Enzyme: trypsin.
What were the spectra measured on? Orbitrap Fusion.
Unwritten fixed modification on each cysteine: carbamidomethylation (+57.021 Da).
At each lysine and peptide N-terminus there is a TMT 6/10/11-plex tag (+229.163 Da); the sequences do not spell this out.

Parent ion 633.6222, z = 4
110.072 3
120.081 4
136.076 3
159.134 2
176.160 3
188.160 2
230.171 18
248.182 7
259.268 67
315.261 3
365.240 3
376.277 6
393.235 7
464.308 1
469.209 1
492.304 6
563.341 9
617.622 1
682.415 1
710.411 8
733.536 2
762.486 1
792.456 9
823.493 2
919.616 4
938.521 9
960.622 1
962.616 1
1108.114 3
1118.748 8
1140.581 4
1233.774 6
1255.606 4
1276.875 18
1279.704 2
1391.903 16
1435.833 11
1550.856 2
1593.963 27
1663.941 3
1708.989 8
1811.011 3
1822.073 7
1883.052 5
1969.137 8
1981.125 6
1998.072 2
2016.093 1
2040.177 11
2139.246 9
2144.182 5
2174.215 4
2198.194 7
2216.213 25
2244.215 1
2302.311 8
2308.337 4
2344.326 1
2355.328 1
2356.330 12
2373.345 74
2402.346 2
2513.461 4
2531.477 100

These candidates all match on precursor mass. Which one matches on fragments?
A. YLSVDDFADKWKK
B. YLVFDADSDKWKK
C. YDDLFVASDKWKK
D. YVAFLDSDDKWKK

Pick D, YVAFLDSDDKWKK.

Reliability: confident, 99%
Identified fragments: 376.277: y1+; 733.536: y2+; 919.616: y3+; 1276.875: y4+; 1391.903: y5+; 1593.963: y7+; 1708.989: y8+; 1822.073: y9+; 1969.137: y10+; 2040.177: y11+; 2139.246: y12+; 393.235: b1+; 492.304: b2+; 563.341: b3+; 710.411: b4+; 823.493: b5+; 938.521: b6+; 1140.581: b8+; 1255.606: b9+; 365.240: a1+; 464.308: a2+; 682.415: a4+; 2531.477: precursor+; 120.081: immonium F; 136.076: immonium Y; 230.171: whole tag